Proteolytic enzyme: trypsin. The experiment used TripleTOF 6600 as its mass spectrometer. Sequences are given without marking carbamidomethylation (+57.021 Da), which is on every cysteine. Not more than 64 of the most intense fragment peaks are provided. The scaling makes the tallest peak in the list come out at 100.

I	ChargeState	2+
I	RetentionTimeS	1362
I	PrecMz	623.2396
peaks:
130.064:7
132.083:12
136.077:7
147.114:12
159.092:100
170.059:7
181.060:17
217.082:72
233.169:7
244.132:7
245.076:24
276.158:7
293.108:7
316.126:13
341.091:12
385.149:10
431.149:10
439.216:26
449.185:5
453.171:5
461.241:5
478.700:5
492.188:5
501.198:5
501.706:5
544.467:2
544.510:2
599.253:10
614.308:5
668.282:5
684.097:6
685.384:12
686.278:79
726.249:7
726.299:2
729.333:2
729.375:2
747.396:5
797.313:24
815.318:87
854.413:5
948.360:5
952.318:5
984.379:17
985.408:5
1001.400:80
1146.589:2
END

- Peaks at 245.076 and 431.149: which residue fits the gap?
  A gap of 186.073 fits tryptophan (W), residue mass 186.079.

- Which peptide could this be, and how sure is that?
  1) DEWESCYEK 99%

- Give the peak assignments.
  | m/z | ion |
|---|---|
| 147.11 | y1 |
| 276.16 | y2 |
| 439.22 | y3 |
| 599.25 | y4 |
| 686.28 | y5 |
| 815.32 | y6 |
| 1001.40 | y7 |
| 501.20 | y7^2+ |
| 245.08 | b2 |
| 431.15 | b3 |
| 668.28 | y5-H2O |
| 797.31 | y6-H2O |
| 984.38 | y7-NH3 |
| 492.19 | y7-H2O^2+ |
| 952.32 | b7-H2O |
| 217.08 | a2 |
| 316.13 | int. EW |
| 136.08 | imm Y |
| 159.09 | imm W |